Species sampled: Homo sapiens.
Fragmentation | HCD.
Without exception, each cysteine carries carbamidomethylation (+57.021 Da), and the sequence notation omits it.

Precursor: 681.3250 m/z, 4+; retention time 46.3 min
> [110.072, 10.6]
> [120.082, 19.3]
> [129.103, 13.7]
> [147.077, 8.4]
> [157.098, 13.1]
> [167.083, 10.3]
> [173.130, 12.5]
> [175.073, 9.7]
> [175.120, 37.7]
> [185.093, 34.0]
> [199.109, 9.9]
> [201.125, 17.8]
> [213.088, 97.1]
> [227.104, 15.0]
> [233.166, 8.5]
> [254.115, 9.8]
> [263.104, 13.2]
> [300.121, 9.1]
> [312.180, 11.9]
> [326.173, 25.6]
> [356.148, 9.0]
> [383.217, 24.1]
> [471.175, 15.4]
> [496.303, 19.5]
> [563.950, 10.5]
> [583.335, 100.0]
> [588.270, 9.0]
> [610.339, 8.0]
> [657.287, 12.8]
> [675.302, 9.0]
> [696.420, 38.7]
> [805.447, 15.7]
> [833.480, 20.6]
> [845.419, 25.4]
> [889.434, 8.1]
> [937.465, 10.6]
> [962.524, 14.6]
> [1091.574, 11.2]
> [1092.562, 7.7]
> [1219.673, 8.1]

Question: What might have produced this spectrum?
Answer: SSPDIFDSPSPEEDKEEHISLAHR
P(correct): 0.99

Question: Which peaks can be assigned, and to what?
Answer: 110.072 imm H, 120.082 imm F, 147.077 a2, 157.098 internal-SP-CO, 167.083 internal-SP-H2O, 173.130 internal-IS-CO, 175.073 b2, 175.120 y1, 185.093 internal-SP, 199.109 internal-PE-CO, 201.125 internal-IS, 213.088 internal-PD, 227.104 internal-PE, 254.115 b3-H2O, 263.104 internal-FD, 300.121 internal-SPD, 312.180 y2, 326.173 internal-PDI, 356.148 internal-PEE, 383.217 y3, 471.175 internal-PEED, 496.303 y4, 563.950 y14+++, 583.335 y5, 588.270 internal-PDIFD, 610.339 y10++, 675.302 internal-PDIFDS, 696.420 y6, 833.480 y7, 845.419 y14++, 937.465 y16++, 962.524 y8, 1091.574 y9, 1219.673 y10

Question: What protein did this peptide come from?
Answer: SH3 domain-containing kinase-binding protein 1 (SH3KBP1, Q96B97), residues 502 to 525.